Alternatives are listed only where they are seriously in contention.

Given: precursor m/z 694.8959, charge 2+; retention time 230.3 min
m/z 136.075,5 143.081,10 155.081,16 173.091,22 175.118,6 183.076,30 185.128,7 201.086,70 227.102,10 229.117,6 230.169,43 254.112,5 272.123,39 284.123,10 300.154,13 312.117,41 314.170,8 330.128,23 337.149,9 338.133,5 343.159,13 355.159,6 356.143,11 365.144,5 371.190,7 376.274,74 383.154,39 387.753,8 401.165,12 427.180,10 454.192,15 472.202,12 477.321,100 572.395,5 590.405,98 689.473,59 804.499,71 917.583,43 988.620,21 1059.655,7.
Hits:
#1 EAEAALDVLTK[+229.1629]: secure
Modified residues: a TMT 6/10/11-plex tag on K11
Share of listed intensity explained: 89%
Cleavages seen: 9 of 10
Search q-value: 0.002
From protein: Dynein-1-beta heavy chain, flagellar inner arm I1 complex (DHC10, Q9MBF8)
Location: 3182-3192
Protein's organism: Chlamydomonas reinhardtii
Marked peaks:
- y2+, 477.32
- y3+, 590.41
- y1+, 376.27
- y5+, 804.50
- b2+, 201.09
- y4+, 689.47
- cleaved tag, 230.17
- y6+, 917.58
- b3-H2O+, 312.12
- b4-H2O+, 383.15
- internal AEA, 272.12
- b2-H2O+, 183.08
- b3+, 330.13
- a2+, 173.09
- y7+, 988.62
- b5-H2O+, 454.19
- internal AEAA, 343.16
- internal ALD, 300.15
- b4+, 401.17
- b5+, 472.20
- internal AA, 143.08
- internal AALD, 371.19
- y8+, 1059.66
- internal AL, 185.13
- internal LD, 229.12
- internal AEA-H2O, 254.11
- y3-H2O+, 572.40

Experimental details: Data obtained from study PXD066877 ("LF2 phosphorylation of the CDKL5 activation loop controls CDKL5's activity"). The material is from Chlamydomonas reinhardtii. Sample conditions: method: TMT 6-plex, Q Exactive Plus. The peptides result from digestion with trypsin. Fragmentation: HCD.